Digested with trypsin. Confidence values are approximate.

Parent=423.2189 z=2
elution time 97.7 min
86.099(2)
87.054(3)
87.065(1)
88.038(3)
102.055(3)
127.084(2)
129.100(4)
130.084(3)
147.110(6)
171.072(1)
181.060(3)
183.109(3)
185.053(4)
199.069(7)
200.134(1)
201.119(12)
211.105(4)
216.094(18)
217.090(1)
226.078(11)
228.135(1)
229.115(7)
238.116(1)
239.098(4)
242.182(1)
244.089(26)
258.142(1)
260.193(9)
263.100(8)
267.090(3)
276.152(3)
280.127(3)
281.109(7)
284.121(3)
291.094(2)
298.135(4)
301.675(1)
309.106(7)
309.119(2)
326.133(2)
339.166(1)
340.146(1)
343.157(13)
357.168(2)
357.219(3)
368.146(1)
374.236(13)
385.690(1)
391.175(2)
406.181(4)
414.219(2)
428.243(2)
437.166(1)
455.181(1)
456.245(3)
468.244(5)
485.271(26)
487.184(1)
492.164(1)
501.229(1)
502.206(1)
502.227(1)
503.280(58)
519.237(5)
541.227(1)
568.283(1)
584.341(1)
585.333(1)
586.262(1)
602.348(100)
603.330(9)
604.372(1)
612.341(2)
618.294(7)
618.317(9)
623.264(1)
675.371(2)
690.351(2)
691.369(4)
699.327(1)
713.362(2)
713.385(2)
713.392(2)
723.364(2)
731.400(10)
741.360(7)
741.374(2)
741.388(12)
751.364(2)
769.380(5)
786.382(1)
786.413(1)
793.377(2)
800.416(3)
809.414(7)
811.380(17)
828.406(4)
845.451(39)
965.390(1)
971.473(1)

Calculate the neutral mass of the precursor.
By the relation M = (m/z − 1.00728) × 2, M is 844.423 Da.

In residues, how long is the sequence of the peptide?
Residue count: 7.

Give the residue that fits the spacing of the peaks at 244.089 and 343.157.
Gap 99.068: valine (V), residue mass 99.068.

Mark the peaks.
86.099 immonium L/I | 87.054 a1+ | 102.055 immonium E | 129.100 y1-H2O+ | 130.084 y1-NH3+ | 147.110 y1+ | 201.119 int(EV-CO) | 211.105 int(EV-H2O) | 216.094 a2+ | 226.078 b2-H2O+ | 229.115 int(EV) | 242.182 y2-H2O+ | 244.089 b2+ | 260.193 y2+ | 301.675 y5++ | 326.133 b3-NH3+ | 343.157 b3+ | 357.219 y3-NH3+ | 374.236 y3+ | 414.219 precursor-H2O++ | 455.181 b4-NH3+ | 485.271 y4-H2O+ | 503.280 y4+ | 584.341 y5-H2O+ | 585.333 y5-NH3+ | 602.348 y5+ | 699.327 b6+ | 713.385 y6-H2O+ | 731.400 y6+

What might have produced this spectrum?
1. NEVENLK (firm, 99%)

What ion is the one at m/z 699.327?
The ion at m/z 699.327 is b6+, corresponding to the first 6 residues (NEVENL), charge 1+.

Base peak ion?
Identity of m/z 602.348: y5+ - the last 5 residues (VENLK), charge 1+.

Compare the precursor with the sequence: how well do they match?
m/z (calc) = 423.2218; error = -6.9 ppm.

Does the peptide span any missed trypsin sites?
None.